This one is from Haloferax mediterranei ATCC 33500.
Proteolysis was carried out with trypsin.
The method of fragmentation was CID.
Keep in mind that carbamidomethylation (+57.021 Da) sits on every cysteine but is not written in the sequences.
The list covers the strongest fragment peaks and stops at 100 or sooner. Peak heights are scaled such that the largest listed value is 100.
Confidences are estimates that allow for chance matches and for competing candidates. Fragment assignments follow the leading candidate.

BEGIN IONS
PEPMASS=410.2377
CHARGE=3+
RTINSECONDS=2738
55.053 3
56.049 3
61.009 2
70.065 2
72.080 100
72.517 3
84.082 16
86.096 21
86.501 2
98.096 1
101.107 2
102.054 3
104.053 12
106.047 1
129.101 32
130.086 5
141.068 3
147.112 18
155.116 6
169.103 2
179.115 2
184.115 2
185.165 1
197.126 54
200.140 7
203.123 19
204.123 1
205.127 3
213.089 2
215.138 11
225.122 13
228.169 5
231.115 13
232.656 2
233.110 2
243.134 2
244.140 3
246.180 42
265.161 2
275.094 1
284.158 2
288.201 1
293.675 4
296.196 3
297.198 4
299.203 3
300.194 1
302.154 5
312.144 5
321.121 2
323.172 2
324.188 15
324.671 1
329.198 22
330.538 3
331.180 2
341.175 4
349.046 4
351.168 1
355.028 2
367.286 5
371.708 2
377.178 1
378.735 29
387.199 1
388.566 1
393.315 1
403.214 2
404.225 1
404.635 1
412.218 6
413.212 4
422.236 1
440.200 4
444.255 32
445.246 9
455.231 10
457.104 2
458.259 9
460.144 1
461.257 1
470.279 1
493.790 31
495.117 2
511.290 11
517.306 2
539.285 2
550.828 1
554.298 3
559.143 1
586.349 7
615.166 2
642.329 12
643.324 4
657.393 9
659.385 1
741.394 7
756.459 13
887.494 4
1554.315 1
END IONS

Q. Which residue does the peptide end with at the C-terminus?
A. K (lysine).

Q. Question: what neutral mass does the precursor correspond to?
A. From (m/z − 1.00728) × 3 we get 1227.691 Da.

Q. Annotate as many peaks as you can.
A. 147.11 [y1] | 246.18 [y2] | 458.26 [y4] | 586.35 [y5] | 657.39 [y6] | 329.20 [y6++] | 756.46 [y7] | 378.74 [y7++] | 887.49 [y8] | 444.26 [y8++] | 493.79 [y9++] | 243.13 [b2] | 129.10 [y1-H2O] | 130.09 [y1-NH3] | 228.17 [y2-H2O] | 225.12 [b2-H2O] | 324.19 [b3-H2O] | 455.23 [b4-H2O] | 554.30 [b5-H2O] | 102.05 [a1] | 215.14 [a2] | 200.14 [internal AK] | 203.12 [internal VM-CO] | 213.09 [internal PD] | 231.12 [internal VM] | 302.15 [internal MVA] | 412.22 [internal AKPD] | 70.07 [P immonium] | 72.08 [V immonium] | 84.08 [K-NH3 immonium] | 86.10 [L/I immonium] | 101.11 [K immonium] | 104.05 [M immonium] | 204.12 [internal VM-CO M+1]

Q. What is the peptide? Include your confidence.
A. ELVMVAKPDVK
Est. probability: 0.99

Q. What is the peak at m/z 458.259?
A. The signal at m/z 458.259 corresponds to y4, namely the last 4 residues (PDVK), charge 1+.

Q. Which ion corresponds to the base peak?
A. That's V immonium at m/z 72.080, in other words the immonium ion of valine.

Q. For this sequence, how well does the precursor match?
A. Theoretical m/z = 410.2372, thus error = +1.3 ppm.

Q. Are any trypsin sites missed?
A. Missed sites: 0.